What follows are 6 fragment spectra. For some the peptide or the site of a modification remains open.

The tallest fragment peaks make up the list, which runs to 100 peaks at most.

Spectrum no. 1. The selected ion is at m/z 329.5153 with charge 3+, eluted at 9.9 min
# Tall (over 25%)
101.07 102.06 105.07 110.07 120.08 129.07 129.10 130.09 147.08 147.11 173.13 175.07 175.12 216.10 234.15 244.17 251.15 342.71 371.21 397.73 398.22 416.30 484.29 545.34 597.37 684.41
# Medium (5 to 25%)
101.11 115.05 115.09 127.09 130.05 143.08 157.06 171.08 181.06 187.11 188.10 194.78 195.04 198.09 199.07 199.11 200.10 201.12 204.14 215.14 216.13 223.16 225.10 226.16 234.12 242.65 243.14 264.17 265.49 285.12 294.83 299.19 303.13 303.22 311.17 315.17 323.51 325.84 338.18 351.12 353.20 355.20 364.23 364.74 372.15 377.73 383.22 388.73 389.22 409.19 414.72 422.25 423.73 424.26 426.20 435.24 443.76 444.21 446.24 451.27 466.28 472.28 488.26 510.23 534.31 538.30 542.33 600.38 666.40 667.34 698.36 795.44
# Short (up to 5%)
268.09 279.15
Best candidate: SSQSLLHSK (firm)
Intensity explained: 47%
Cleavages seen: 7 of 8
Stretches of unproven order: none
Interpreted peaks: y1 (147.11), y2 (234.15), y3 (371.21), y4 (484.29), y4 2+ (242.65), y5 (597.37), y5 2+ (299.19), y6 (684.41), y6 2+ (342.71), b2 (175.07), b3 (303.13), y1-H2O (129.10), y1-NH3 (130.09), y2-H2O (216.13), y3-H2O (353.20), y4-H2O (466.28), y6-H2O (666.40), y7-NH3 (795.44), y7-H2O 2+ (397.73), y7-NH3 2+ (398.22), b2-H2O (157.06), b3-H2O (285.12), b4-H2O (372.15), a2 (147.08), prec-H2O 3+ (323.51), int. LHS (338.18), int. LLH (364.23), int. SLLH (451.27), Imm-Q (101.07), Imm-K (101.11), Imm-H (110.07)

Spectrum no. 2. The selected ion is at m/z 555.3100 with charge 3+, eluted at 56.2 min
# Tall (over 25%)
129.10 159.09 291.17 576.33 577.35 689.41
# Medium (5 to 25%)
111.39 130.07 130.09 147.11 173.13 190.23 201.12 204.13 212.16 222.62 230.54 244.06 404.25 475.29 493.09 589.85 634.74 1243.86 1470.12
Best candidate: LKQSMWSLLTALSGK selected as M+1 (fair) or LKQ(deam)SMWSLLTALSGK (speculative)
A deamidated peptide is hard to tell from a heavier isotope of the unmodified one.
Interpreted peaks, assuming the first: y1 (147.11), y2 (204.13), y3 (291.17), y4 (404.25), y5 (475.29), y6 (576.33), y7 (689.41), y1-H2O (129.10), y1-NH3 (130.09), int. SL-CO (173.13), int. SL (201.12), Imm-W (159.09)

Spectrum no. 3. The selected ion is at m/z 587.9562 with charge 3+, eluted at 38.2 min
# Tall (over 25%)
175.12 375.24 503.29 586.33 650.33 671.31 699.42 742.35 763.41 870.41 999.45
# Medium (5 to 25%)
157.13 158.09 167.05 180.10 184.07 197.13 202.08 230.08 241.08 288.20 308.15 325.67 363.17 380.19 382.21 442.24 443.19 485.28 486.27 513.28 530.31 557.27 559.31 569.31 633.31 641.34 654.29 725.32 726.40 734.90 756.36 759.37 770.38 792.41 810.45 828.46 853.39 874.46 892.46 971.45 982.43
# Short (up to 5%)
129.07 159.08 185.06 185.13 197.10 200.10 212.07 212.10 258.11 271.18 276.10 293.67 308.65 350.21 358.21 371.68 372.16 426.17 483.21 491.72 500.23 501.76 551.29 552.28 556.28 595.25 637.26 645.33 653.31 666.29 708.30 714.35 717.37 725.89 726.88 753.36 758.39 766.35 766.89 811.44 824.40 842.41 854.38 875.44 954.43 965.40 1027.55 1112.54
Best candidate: NDGRIDAQEIM(ox)QSLR (firm)
Intensity explained: 75%
Cleavages seen: 11 of 14
Stretches of unproven order: N1-D2, G3-I5
Interpreted peaks: y1 (175.12), y2 (288.20), y3 (375.24), y4 (503.29), y5 (650.33), y5 2+ (325.67), y6 (763.41), y6 2+ (382.21), y7 (892.46), y13 2+ (766.89), b2 (230.08), b5 (556.28), b6 (671.31), b7 (742.35), b7 2+ (371.68), b8 (870.41), b9 (999.45), b9 2+ (500.23), b10 (1112.54), y1-NH3 (158.09), y2-NH3 (271.18), y3-NH3 (358.21), y4-H2O (485.28), y4-NH3 (486.27), y5-CH4SO (586.33), y5-NH3 (633.31), y5-CH4SO 2+ (293.67), y6-CH4SO (699.42), y6-CH4SO 2+ (350.21), y7-CH4SO (828.46), y8-H2O 2+ (501.76), y9-CH4SO (1027.55), y13-CH4SO 2+ (734.90), y13-NH3 2+ (758.39), b2-H2O (212.07), b4-NH3 (426.17), b6-H2O (653.31), b6-NH3 (654.29), b7-NH3 (725.32), b7-NH3 2+ (363.17), b8-NH3 (853.39), b9-NH3 (982.43), b9-NH3 2+ (491.72), a2 (202.08), a7 (714.35), a8 (842.41), a9 (971.45), int. AQ (200.10), int. QE (258.11), int. M(ox)Q (276.10), int. DGRI (442.24)

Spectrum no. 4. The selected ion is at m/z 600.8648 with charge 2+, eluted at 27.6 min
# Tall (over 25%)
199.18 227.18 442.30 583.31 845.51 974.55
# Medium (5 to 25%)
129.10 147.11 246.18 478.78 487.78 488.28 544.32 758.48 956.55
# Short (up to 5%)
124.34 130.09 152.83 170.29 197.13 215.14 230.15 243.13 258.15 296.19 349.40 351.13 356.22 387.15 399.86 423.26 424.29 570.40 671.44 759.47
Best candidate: LIESSTKPVVK (firm)
Intensity explained: 89%
Cleavages seen: 9 of 10
Stretches of unproven order: P8-V9
Interpreted peaks: y1 (147.11), y2 (246.18), y4 (442.30), y5 (570.40), y6 (671.44), y7 (758.48), y8 (845.51), y8 2+ (423.26), y9 (974.55), y9 2+ (487.78), y10 2+ (544.32), b2 (227.18), b3 (356.22), y1-H2O (129.10), y1-NH3 (130.09), y4-H2O (424.29), y9-H2O (956.55), y9-H2O 2+ (478.78), a2 (199.18), int. PV (197.13), int. IE-CO (215.14), int. TK (230.15), int. IE (243.13), y9 2+ 13C (488.28)

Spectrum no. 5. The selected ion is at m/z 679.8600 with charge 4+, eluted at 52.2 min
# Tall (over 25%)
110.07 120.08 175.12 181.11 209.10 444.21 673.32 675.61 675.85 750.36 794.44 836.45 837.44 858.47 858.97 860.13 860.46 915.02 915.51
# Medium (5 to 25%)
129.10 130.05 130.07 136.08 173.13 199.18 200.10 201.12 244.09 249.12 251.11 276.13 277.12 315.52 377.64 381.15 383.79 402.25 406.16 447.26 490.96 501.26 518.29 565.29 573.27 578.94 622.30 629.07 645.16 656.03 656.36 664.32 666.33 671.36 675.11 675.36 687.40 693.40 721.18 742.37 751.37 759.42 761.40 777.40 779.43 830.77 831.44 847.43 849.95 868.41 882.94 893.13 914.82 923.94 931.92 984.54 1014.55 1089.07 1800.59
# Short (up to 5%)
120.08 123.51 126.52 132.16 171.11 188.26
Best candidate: HAGDLQQHLQAMFILLRPEDNIR selected as M+1 (good) or HAGDLQQHLQ(deam)AMFILLRPEDNIR (speculative)
Intensity explained: 61%
Cleavages seen: 11 of 22
Stretches of unproven order: G3-D4, L5-Q6, A11-M12, F13-D20, N21-I22
Interpreted peaks, assuming the first: y1 (175.12), y3 (402.25), y11 2+ (693.40), y13 2+ (794.44), y14 2+ (858.47), y15 2+ (915.02), y16 3+ (656.03), y21 3+ (836.45), y22 3+ (860.13), b2 (209.10), b4 (381.15), b6 (622.30), b7 (750.36), b8 2+ (444.21), y14-NH3 2+ (849.95), a2 (181.11), prec-H2O 4+ (675.11), prec-NH3 4+ (675.36), int. QA (200.10), int. AGD (244.09), Imm-H (110.07), Imm-F (120.08), y16 3+ 13C (656.36), prec-NH3 4+ 13C (675.61), y14 2+ 13C (858.97), y22 3+ 13C (860.46), y15 2+ 13C (915.51)

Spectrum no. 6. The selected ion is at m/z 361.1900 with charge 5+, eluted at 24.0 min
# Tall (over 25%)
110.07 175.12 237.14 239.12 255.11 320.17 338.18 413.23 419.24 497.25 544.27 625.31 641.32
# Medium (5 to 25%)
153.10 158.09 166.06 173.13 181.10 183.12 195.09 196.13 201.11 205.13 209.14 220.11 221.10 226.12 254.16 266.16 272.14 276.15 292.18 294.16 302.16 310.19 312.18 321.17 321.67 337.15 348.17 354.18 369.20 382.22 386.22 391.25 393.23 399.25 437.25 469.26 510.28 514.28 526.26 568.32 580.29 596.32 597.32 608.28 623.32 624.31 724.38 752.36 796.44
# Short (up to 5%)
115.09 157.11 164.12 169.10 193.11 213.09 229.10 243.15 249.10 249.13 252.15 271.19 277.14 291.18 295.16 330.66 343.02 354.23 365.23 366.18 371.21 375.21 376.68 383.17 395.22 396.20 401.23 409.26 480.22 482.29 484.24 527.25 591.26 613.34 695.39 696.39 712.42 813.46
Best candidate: VHTVVDRPQ(deam)QPMTHR (tentative) or VHTVVDRPQQ(deam)PMTHR (speculative)
The doubt is over which residue is modified.
Interpreted peaks, assuming the first: y1 (175.12), y2 (312.18), y3 (413.23), y4 (544.27), y5 (641.32), y5 2+ (321.17), b2 (237.14), b3 (338.18), b4 (437.25), y1-H2O (157.11), y1-NH3 (158.09), y2-NH3 (295.16), y3-H2O (395.22), y3-NH3 (396.20), y4-H2O (526.26), y4-NH3 (527.25), y5-H2O (623.32), y6-NH3 (752.36), y6-NH3 2+ (376.68), b3-H2O (320.17), b4-H2O (419.24), a2 (209.14), a3 (310.19), a4 (409.26), int. PM-CO (201.11), int. HT-H2O (221.10), int. QP (226.12), int. PM (229.10), int. HT (239.12), int. RP (254.16), int. DR (272.14), int. VDR (371.21), Imm-H (110.07)

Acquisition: The sample was obtained from Homo sapiens. The protein sample was treated with trypsin for digestion. Fragment ions were generated by HCD.